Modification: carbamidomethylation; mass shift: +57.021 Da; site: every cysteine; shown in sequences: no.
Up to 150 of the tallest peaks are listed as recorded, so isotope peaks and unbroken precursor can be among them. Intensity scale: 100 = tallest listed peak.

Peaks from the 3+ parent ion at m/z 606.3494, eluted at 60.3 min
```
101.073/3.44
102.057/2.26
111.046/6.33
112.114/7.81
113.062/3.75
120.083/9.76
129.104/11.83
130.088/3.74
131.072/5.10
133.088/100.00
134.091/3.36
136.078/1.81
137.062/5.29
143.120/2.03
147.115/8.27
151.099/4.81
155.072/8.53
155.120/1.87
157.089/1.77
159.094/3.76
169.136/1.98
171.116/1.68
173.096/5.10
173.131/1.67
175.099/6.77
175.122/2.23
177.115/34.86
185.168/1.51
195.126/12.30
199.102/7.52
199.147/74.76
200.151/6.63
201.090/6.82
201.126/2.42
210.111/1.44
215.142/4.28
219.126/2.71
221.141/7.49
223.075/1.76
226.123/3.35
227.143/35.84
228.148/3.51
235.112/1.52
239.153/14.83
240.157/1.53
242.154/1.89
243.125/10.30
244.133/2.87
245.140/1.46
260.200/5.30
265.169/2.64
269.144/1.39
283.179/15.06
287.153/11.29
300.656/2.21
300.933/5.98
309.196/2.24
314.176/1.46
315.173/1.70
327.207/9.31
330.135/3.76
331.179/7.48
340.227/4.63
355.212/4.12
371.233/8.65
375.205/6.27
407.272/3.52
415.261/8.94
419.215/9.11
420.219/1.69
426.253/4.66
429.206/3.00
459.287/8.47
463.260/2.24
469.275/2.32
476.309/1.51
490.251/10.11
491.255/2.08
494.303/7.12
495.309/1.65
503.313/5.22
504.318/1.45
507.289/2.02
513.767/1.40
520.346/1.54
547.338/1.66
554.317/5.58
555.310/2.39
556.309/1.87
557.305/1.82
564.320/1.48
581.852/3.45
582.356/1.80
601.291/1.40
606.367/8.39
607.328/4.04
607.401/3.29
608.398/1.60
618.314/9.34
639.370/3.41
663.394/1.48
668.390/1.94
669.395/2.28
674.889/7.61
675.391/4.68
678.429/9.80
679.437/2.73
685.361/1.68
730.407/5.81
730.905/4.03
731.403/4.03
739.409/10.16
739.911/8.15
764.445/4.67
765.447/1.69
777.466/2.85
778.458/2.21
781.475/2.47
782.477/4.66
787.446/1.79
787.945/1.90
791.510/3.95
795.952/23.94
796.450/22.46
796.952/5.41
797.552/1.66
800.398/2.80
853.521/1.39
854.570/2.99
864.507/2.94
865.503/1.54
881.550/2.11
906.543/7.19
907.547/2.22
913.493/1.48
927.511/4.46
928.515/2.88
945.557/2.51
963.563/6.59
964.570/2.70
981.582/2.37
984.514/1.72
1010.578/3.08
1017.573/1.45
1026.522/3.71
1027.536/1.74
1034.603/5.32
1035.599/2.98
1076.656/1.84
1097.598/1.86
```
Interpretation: (+26)-SLLEADKQDLALSFLK (0.80); alternatively other (0.20)
Identified fragments:
y1 +K: 147.115
y2 +L: 260.200
y3 +F: 407.272
y4 +S: 494.303
y6 +AL: 678.429
y7 +L: 791.510
y8 +D: 906.543
y9 +Q: 1034.603
y10 2+ +K: 581.852
y11 2+ +D: 639.370
y12 2+ +A: 674.889
y13 2+ +E: 739.409
y14 2+ +L: 795.952
b2 +(+26)-SL: 227.143
b3 +L: 340.227
b4 +E: 469.275
b9: 1026.522
b9 2+: 513.767
y1-H2O: 129.104
y1-NH3: 130.088
y9-NH3: 1017.573
y13-H2O 2+: 730.407
y14-NH3 2+: 787.446
a2: 199.147
internal LEA: 314.176
internal ADK: 315.173
internal LEAD: 429.206
immonium Q: 101.073
immonium E: 102.057
immonium F: 120.083
a2 13C: 200.151
b2 13C: 228.148
y4 13C: 495.309
y10 2+ 13C: 582.356
y12 2+ 13C: 675.391
y6 13C: 679.437
y13-H2O 2+ 13C: 730.905
y13-H2O 2+ 13C2: 731.403
y13 2+ 13C: 739.911
y14-NH3 2+ 13C: 787.945
y14 2+ 13C: 796.450
y14 2+ 13C2: 796.952
y8 13C: 907.547
y9 13C: 1035.599

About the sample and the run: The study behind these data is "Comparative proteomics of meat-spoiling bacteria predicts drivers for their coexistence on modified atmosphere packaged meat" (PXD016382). Experimental condition: material: bacterial cells; medium: meat simulation medium; time: exponential growth phase. Enzymatic digestion was performed using trypsin. Spectra were acquired by HCD fragmentation; the instrument was Q Exactive HF-X.